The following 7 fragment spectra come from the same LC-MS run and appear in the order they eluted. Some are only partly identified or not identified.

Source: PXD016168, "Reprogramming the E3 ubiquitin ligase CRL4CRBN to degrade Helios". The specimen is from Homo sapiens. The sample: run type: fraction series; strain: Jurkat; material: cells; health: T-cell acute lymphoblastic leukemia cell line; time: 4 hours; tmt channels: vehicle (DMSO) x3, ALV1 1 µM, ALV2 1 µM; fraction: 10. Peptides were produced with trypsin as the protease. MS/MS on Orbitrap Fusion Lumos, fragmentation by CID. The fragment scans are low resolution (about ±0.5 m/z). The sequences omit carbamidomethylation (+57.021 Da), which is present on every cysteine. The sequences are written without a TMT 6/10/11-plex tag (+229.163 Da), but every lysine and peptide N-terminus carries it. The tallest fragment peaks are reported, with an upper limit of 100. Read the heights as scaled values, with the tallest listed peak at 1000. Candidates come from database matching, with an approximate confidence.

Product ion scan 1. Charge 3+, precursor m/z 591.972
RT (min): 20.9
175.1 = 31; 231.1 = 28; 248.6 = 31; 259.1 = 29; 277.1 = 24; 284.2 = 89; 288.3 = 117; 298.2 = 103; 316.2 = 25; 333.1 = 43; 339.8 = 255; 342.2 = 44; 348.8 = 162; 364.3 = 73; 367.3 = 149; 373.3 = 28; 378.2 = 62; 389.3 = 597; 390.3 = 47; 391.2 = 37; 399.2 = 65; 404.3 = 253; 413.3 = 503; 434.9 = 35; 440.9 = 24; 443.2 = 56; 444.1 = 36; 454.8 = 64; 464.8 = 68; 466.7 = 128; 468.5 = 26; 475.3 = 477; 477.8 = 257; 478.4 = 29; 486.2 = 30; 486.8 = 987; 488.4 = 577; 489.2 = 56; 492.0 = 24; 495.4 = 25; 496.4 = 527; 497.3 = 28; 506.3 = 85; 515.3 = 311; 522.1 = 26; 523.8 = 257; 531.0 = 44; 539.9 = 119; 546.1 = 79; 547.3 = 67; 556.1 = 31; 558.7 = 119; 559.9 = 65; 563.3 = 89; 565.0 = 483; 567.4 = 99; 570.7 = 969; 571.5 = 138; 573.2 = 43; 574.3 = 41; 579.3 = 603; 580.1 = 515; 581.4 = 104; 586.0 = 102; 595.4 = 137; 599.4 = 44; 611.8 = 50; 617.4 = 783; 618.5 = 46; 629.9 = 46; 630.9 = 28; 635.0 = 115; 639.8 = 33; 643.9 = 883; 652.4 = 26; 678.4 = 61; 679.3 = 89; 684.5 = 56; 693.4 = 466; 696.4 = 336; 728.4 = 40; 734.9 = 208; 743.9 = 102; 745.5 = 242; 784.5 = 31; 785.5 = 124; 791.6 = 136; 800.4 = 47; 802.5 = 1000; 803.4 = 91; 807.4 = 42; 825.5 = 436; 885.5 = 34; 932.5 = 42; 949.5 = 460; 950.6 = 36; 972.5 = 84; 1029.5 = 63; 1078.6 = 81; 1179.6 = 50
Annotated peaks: {"y1": 175.1, "y2": 288.3, "y3": 389.3, "y4": 488.4, "y5": 617.4, "y6": 745.5, "y6++": 373.3, "y7": 802.5, "y8": 949.5, "y8++": 475.3, "y9": 1078.6, "y9++": 539.9, "y10": 1179.6, "y11++": 639.8, "b1": 367.3, "b2": 496.4, "b3": 595.4, "b3++": 298.2, "b4": 696.4, "b4++": 348.8, "b5": 825.5, "b5++": 413.3, "b6": 972.5, "b6++": 486.8, "b7": 1029.5, "b7++": 515.3, "b8++": 579.3, "b9++": 643.9, "b10++": 693.4, "b11++": 743.9, "b12++": 800.4, "y5-H2O": 599.4, "y7-H2O": 784.5, "y7-NH3": 785.5, "y10-H2O++": 581.4, "b4-H2O": 678.4, "b5-H2O": 807.4, "b6-H2O++": 477.8, "b7-H2O++": 506.3, "b9-H2O++": 635.0, "b11-H2O++": 734.9, "b12-H2O++": 791.6, "a3": 567.4, "p-H2O+++": 586.0, "y3 iso1": 390.3, "y4 iso1": 489.2, "b2 iso1": 497.3, "y5 iso1": 618.5, "y7 iso1": 803.4, "y8 iso1": 950.6}
Peptide: HEVTEM[Oxidation]GQEVTLR
Reliability: confident
Molecular formula: C71[13C]4H125N20[15N]O26S | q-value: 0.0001

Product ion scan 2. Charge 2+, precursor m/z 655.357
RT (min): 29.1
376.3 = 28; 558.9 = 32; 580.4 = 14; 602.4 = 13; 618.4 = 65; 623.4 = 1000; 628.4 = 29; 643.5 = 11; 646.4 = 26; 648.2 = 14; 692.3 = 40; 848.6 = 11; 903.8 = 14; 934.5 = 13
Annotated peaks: {"y1": 376.3, "y3": 618.4, "b4": 692.3, "p-H2O++": 646.4}
Peptide: EM[Oxidation]ADLEK
Reliability: leaning
Could also be: EM[Oxidation]GEIEK [doubtful]

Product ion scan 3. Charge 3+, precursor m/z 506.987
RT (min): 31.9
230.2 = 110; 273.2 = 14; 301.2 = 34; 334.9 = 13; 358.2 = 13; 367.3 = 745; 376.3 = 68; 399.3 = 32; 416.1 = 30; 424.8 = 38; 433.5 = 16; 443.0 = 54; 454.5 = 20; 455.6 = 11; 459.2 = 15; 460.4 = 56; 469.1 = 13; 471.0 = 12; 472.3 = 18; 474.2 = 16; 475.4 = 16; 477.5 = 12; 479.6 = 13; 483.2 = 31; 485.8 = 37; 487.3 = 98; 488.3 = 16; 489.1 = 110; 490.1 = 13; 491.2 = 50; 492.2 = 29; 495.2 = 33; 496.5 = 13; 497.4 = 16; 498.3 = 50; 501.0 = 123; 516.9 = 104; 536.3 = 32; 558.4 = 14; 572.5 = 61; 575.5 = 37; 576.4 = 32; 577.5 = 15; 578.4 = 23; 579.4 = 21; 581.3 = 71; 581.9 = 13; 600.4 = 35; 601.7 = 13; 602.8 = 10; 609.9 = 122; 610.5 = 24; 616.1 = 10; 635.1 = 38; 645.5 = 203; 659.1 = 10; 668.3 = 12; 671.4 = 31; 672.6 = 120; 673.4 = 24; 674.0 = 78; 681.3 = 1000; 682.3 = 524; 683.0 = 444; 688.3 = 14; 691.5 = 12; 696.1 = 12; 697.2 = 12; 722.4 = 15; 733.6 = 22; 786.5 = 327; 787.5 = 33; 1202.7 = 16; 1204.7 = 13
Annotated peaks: {"y1": 376.3, "y2": 733.6, "y2++": 367.3, "y3++": 424.8, "y4++": 460.4, "y5++": 516.9, "y6++": 581.3, "y7++": 609.9, "b1": 301.2, "b3": 487.3, "b4": 600.4, "b5": 671.4, "b6": 786.5, "p-H2O+++": 501.0, "b3 iso1": 488.3, "b6 iso1": 787.5}
Peptide: AGELADKK
Reliability: confident
Molecular formula: C59[13C]12H122N13[15N]3O19 | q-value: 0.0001 | From protein: Probable ATP-dependent RNA helicase DDX23 (DDX23, Q9BUQ8)

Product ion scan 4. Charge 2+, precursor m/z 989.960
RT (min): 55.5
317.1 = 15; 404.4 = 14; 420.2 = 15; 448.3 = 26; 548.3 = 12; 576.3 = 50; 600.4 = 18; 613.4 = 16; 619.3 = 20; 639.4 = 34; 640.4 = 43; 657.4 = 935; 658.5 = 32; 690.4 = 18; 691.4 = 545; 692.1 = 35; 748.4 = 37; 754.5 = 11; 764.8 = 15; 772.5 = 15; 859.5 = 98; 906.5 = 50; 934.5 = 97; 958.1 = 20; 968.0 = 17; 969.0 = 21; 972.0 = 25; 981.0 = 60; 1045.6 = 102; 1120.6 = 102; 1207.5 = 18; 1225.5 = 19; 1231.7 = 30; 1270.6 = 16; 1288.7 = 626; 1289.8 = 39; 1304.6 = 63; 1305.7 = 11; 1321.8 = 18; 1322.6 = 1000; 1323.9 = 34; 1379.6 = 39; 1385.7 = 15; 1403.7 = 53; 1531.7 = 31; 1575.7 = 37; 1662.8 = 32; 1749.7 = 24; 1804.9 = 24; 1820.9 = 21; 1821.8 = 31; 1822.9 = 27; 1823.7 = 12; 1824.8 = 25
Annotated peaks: {"y4": 404.4, "y6": 600.4, "y7": 657.4, "y9": 859.5, "y11": 1045.6, "y12": 1231.7, "y13": 1288.7, "y14": 1403.7, "y15": 1531.7, "y16": 1662.8, "b2": 448.3, "b3": 576.3, "b4": 691.4, "b5": 748.4, "b6": 934.5, "b8": 1120.6, "b9": 1207.5, "b10": 1322.6, "b11": 1379.6, "b13": 1575.7, "b16": 1804.9, "y7-H2O": 639.4, "y7-NH3": 640.4, "y13-H2O": 1270.6, "b10-H2O": 1304.6, "a6": 906.5, "p-H2O++": 981.0, "y7 iso1": 658.5, "y13 iso1": 1289.8}
Peptide: SMQDGWGESDGPVTGAR
Reliability: confident
Molecular formula: C79[13C]4H128N23[15N]O30S | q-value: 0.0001 | From protein: Trinucleotide repeat-containing gene 6B protein (TNRC6B, Q9UPQ9)

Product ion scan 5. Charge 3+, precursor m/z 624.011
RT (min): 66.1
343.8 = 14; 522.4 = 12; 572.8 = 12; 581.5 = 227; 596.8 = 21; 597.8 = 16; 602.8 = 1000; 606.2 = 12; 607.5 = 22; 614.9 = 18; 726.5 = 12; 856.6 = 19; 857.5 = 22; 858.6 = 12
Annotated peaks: {"b6++": 602.8}
Peptide: VKPFICTM[Oxidation]PM[Oxidation]R
Reliability: fairly confident
Molecular formula: C77[13C]8H142N18[15N]2O20S3 | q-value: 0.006 | From protein: Cilia- and flagella-associated protein 20 (CFAP20, Q9Y6A4)

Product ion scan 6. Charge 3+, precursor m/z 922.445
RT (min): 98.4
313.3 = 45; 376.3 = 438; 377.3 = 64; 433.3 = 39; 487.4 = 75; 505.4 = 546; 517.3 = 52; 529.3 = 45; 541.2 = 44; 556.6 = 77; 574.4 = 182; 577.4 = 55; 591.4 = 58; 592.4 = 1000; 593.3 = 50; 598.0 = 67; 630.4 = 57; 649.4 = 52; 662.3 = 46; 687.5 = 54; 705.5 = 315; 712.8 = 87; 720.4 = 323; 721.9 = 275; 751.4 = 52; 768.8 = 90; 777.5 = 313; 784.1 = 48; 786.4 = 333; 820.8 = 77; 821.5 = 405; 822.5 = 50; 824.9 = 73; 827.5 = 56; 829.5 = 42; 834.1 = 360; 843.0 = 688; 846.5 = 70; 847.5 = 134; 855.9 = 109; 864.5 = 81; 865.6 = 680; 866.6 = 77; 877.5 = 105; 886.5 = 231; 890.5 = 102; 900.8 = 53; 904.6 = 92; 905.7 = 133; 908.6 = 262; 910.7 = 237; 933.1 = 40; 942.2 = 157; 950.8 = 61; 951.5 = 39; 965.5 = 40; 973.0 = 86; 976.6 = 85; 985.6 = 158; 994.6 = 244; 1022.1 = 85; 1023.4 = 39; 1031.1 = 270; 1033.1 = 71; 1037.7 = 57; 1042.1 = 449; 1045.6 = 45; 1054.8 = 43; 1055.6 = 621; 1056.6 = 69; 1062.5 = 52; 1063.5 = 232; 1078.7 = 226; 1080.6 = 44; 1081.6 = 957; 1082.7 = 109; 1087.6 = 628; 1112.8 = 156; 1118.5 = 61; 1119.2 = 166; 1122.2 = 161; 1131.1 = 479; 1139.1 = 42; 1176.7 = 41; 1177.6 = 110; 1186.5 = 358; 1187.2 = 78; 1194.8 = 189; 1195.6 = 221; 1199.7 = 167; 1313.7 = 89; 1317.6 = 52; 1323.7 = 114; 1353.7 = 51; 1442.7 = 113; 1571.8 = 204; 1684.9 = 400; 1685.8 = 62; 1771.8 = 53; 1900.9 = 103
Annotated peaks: {"y4": 705.5, "y5": 865.6, "y5++": 433.3, "y6": 994.6, "y7": 1081.6, "y8": 1194.8, "y8++": 598.0, "y9": 1323.7, "y9++": 662.3, "y11++": 784.1, "y12++": 827.5, "y13++": 855.9, "y15++": 973.0, "b5": 649.4, "b6": 720.4, "b7": 821.5, "b8": 908.6, "b9": 1055.6, "b10": 1112.8, "b11": 1199.7, "b12": 1313.7, "b13": 1442.7, "b13++": 721.9, "b14": 1571.8, "b14++": 786.4, "b15": 1684.9, "b15++": 843.0, "b16": 1771.8, "b16++": 886.5, "b17": 1900.9, "b18++": 1031.1, "b21++": 1195.6, "y4-H2O": 687.5, "y6-H2O": 976.6, "y7-H2O": 1063.5, "y8-H2O": 1176.7, "y8-NH3": 1177.6, "b8-H2O": 890.5, "b9-H2O": 1037.7, "b11-H2O++": 591.4, "b14-H2O++": 777.5, "b15-H2O++": 834.1, "b16-H2O++": 877.5, "b17-H2O++": 942.2, "b18-H2O++": 1022.1, "b21-H2O++": 1186.5, "y1 or a2": 376.3, "y2 or b3": 505.4, "y3-H2O or b4-H2O": 574.4, "y3 or b4": 592.4, "b19-H2O++ or y18-H2O++": 1078.7, "y18++ or b19++": 1087.6, "b20-H2O++ or y19-H2O++": 1122.2, "y19++ or b20++": 1131.1, "b7 iso1": 822.5, "y5 iso1": 866.6, "b9 iso1": 1056.6, "y7 iso1": 1082.7, "b15 iso1": 1685.8}
Peptide: SSTSGATSFGSNEEISECLSEK
Reliability: confident
Molecular formula: C108[13C]8H187N27[15N]2O46S | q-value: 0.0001 | From protein: Centrosome-associated protein 350 (CEP350, Q5VT06)

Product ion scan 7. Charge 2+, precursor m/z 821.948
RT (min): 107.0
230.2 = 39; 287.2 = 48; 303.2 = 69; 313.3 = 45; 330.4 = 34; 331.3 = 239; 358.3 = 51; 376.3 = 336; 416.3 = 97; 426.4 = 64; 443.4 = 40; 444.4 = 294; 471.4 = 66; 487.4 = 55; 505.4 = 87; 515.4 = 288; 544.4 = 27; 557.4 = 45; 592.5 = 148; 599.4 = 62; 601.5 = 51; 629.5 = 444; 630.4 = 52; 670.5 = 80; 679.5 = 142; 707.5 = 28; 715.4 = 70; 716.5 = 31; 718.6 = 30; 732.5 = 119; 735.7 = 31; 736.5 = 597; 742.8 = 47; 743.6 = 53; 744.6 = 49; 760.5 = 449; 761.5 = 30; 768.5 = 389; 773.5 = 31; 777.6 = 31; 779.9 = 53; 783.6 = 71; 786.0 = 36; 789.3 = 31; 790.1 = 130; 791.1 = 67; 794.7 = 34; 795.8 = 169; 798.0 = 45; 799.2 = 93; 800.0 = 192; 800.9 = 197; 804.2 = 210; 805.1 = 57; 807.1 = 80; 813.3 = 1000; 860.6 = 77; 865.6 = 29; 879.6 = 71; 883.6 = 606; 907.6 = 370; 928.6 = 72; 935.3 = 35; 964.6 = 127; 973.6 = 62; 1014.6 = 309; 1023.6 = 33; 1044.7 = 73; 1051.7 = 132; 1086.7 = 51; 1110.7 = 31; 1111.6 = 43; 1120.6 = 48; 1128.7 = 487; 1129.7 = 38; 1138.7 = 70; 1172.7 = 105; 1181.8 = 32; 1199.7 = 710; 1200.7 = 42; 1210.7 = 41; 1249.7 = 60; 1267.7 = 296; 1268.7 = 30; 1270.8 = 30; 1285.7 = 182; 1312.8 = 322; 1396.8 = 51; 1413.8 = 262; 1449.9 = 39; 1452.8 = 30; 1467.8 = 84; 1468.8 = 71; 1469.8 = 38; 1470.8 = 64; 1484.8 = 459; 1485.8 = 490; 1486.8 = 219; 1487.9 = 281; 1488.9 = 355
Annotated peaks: {"y1": 376.3, "y2": 505.4, "y3": 592.5, "y4": 679.5, "y5": 736.5, "y6": 883.6, "y7": 1014.6, "y8": 1128.7, "y9": 1199.7, "y10": 1312.8, "b1": 331.3, "b2": 444.4, "b3": 515.4, "b4": 629.5, "b5": 760.5, "b6": 907.6, "b7": 964.6, "b8": 1051.7, "b9": 1138.7, "b10": 1267.7, "y1-H2O": 358.3, "y6-H2O": 865.6, "y8-NH3": 1111.6, "y9-H2O": 1181.8, "b2-H2O": 426.4, "b9-H2O": 1120.6, "b10-H2O": 1249.7, "a1": 303.2, "a2": 416.3, "a4": 601.5, "a5": 732.5, "a8": 1023.6, "p-H2O++": 813.3, "b4 iso1": 630.4, "b5 iso1": 761.5, "y8 iso1": 1129.7, "y9 iso1": 1200.7, "b10 iso1": 1268.7}
Peptide: TIANMFGSSEK
Reliability: confident
Molecular formula: C66[13C]8H121N15[15N]2O22S | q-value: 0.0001 | From protein: Lymphoid-specific helicase (HELLS, Q9NRZ9)